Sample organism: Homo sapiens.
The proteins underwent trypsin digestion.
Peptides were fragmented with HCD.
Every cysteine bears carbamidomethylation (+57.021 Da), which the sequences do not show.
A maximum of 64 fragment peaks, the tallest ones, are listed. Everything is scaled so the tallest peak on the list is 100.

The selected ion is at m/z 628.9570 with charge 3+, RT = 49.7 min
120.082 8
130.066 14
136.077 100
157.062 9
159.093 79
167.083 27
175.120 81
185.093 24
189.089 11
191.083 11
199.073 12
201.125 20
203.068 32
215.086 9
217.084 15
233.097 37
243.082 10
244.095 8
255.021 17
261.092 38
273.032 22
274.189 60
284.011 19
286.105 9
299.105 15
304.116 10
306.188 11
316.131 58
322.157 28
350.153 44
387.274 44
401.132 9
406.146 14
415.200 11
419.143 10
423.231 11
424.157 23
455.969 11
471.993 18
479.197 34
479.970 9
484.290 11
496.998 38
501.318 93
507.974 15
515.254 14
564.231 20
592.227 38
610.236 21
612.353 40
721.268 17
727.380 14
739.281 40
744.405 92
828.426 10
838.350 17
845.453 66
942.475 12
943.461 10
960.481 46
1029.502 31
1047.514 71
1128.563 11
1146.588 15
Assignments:
| m/z | ion |
|---|---|
| 175.120 | y(1) +R |
| 274.189 | y(2) +V |
| 387.274 | y(3) +L |
| 501.318 | y(4) +N |
| 744.405 | y(6) +DQ |
| 845.453 | y(7) +T |
| 423.231 | y(7)++ |
| 960.481 | y(8) +D |
| 1047.514 | y(9) +S |
| 1146.588 | y(10) +V |
| 261.092 | b(2) +EM |
| 424.157 | b(3) +Y |
| 610.236 | b(4) +W |
| 739.281 | b(5) +E |
| 838.350 | b(6) +V |
| 484.290 | y(4)-NH3 |
| 612.353 | y(5)-NH3 |
| 727.380 | y(6)-NH3 |
| 828.426 | y(7)-NH3 |
| 942.475 | y(8)-H2O |
| 943.461 | y(8)-NH3 |
| 1029.502 | y(9)-H2O |
| 515.254 | y(9)-H2O++ |
| 1128.563 | y(10)-H2O |
| 243.082 | b(2)-H2O |
| 406.146 | b(3)-H2O |
| 592.227 | b(4)-H2O |
| 721.268 | b(5)-H2O |
| 233.097 | a(2) |
| 189.089 | internal DT-CO |
| 199.073 | internal DT-H2O |
| 203.068 | internal SD |
| 217.084 | internal DT |
| 244.095 | internal DQ |
| 286.105 | internal SDT-H2O |
| 304.116 | internal SDT |
| 316.131 | internal WE |
| 322.157 | internal YW-CO |
| 350.153 | internal YW |
| 415.200 | internal WEV |
| 419.143 | internal SDTD |
| 479.197 | internal YWE |
| 136.077 | imm(Y) |
| 159.093 | imm(W) |
Candidate peptides:
  EMYWEVSDTDQNLVR (0.99)
Chemical formula: C81H121N21O29S
Precursor error: +7.0 ppm
Intensity explained: 82%
Cleavages seen: 12 of 14
Organism: Homo sapiens
Stretches of unproven order: E1-M2, D10-Q11